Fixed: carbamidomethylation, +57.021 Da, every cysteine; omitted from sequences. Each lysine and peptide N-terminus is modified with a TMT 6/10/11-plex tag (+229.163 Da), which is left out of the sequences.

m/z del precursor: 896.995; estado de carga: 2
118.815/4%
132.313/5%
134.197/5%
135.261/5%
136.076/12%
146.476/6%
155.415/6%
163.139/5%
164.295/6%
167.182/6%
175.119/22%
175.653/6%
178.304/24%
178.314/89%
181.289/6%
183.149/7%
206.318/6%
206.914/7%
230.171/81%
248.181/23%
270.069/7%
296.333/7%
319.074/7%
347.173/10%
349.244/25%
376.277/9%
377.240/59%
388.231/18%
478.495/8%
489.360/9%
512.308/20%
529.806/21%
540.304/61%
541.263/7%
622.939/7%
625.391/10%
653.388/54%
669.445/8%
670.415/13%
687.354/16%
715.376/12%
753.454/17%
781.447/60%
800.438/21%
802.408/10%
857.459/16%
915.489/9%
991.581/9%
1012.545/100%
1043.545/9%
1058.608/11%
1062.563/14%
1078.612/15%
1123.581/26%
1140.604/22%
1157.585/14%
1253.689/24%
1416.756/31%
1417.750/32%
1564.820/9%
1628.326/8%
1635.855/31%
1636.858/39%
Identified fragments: 175.119 y1, 388.231 y4, 715.376 y7, 802.408 y8, 915.489 y9, 1012.545 y10, 1140.604 y11, 1253.689 y12, 1416.756 y13, 377.240 b1, 540.304 b2, 653.388 b3, 781.447 b4, 991.581 b6, 1078.612 b7, 1123.581 y11-NH3, 349.244 a1, 512.308 a2, 625.391 a3, 753.454 a4, 541.263 int(PTEAAA), 136.076 immonium Y, 230.171 whole tag, 1417.750 y13 isotope
Proposed peptide: FYIQPLSPTEAAAR
Match confidence: almost certain
Alternatives: none
Bonds covered: 9 of 13 | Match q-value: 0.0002 | Neutral mass: 1791.975 Da

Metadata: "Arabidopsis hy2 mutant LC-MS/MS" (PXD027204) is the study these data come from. Taxonomy: Arabidopsis thaliana. Experimental condition: strain: Col-4; material: seedlings; genotype: wild type; medium: half-strength Murashige and Skoog, 1% sucrose, agar; fraction: 5. Proteolytic enzyme: trypsin. Spectra from Orbitrap Fusion Lumos, fragmentation method HCD.